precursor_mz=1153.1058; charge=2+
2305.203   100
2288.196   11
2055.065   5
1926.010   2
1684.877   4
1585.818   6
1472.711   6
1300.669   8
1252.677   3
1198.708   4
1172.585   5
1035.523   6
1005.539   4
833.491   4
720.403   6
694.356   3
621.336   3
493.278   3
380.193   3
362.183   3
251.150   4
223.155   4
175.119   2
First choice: HIEIQVIGDKHGNAVYLNER
ID confidence: firm
Chemical formula: C101H161N31O31 | Calculated monoisotopic mass: 2304.1975 Da | Bonds covered: 11 of 19 | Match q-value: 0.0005 | Precursor neutral mass: 2304.197 Da
Peak identities: 175.119 is y1 | 223.155 is a2 | 251.150 is b2 | 362.183 is b3-H2O | 380.193 is b3 | 493.278 is b4 | 621.336 is b5 | 694.356 is y5 | 720.403 is b6 | 833.491 is b7 | 1005.539 is b9 | 1035.523 is y9 | 1172.585 is y10 | 1252.677 is b11-H2O | 1300.669 is y11 | 1472.711 is y13 | 1585.818 is y14 | 1684.877 is y15 | 1926.010 is y17 | 2055.065 is y18 | 2305.203 is p

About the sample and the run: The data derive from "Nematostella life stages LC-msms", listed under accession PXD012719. Source organism: Nematostella vectensis. The protease used was trypsin. MS instrument: Q Exactive. The software merged each recognised isotope cluster into one peak at charge 1.